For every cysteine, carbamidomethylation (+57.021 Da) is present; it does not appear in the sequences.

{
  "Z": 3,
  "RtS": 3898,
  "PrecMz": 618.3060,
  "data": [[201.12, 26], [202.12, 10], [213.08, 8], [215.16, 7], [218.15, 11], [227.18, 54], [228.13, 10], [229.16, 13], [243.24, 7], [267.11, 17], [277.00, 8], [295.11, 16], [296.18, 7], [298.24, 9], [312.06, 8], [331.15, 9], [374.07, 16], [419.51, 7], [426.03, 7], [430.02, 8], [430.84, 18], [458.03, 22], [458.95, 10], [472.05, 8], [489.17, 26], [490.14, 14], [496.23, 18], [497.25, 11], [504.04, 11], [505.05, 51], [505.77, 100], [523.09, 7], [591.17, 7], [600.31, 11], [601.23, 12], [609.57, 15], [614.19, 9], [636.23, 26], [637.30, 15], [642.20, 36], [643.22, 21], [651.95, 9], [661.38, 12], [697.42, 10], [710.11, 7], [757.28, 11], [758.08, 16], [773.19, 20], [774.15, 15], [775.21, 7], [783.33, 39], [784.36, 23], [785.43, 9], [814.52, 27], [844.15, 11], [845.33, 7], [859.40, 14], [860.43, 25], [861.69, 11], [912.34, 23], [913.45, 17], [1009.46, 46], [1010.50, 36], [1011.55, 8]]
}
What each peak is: 218.15 is y2; 277.00 is b2-H2O; 295.11 is b2; 331.15 is y3; 430.02 is a3; 458.03 is b3; 489.17 is y5; 505.77 is y9^2; 600.31 is b10-H2O^2; 614.19 is a5; 636.23 is y6; 642.20 is b5; 773.19 is b6; 783.33 is y7; 784.36 is y7 13C; 912.34 is y8; 913.45 is y8 13C; 1009.46 is y9; 1010.50 is y9 13C
Peptide call: M(+15.99)FYLAMAPEFFGTIAK, fairly confident
Mods: oxidation on M1
Formula: C89H129N17O22S2
Monoisotopic mass: 1851.8940 Da
Matched intensity: 44%
Cleavages seen: 11 of 15
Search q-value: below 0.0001
Species: Bacillus subtilis
Observed mass: 1851.896 Da
Order not fixed by the main ion series: M1-F2, L4-A5, G12-T13, A15-K16

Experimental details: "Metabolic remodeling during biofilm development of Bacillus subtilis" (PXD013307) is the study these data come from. The analysed material came from Bacillus subtilis subsp. subtilis NCIB 3610 = ATCC 6051 = DSM 10. Enzyme used for proteolysis: trypsin. Ions fragmented via HCD. Fragment masses are of low resolution, good to about 0.5 m/z.